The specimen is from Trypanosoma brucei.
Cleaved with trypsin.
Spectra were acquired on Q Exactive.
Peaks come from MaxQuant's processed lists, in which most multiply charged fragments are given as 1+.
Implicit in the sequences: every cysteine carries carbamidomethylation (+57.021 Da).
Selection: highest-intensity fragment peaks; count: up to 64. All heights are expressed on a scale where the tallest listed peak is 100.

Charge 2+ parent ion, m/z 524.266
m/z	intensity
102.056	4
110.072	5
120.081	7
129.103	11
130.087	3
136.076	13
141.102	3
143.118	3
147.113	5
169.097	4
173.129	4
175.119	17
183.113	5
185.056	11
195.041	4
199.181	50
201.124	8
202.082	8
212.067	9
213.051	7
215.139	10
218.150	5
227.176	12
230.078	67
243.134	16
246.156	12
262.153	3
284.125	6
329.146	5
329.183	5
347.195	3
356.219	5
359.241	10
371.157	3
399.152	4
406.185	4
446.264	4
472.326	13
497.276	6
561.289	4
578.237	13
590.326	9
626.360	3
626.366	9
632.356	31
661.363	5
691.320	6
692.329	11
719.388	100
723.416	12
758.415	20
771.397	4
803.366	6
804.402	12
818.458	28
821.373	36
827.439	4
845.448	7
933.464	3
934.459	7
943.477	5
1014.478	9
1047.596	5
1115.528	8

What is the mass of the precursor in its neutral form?
By the relation M = (m/z − 1.00728) × 2, M is 1046.517 Da.

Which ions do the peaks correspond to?
y1 +R 175.119, y2 +A 246.156, y3 +I 359.241, y4 +L 472.326, y5 +C 632.356, y6 +S 719.388, y7 +V 818.458, b2 +DN 230.078, b3 +V 329.146, b2-H2O 212.067, b2-NH3 213.051, b4-NH3 399.152, a2 202.082, LI-CO internal 199.181, LI internal 227.176

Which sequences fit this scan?
DNVSCLIAR - very strong, 99%

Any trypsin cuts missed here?
No, none.

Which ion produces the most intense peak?
That's y6 at m/z 719.388, in other words the last 6 residues (SCLIAR), charge 1+.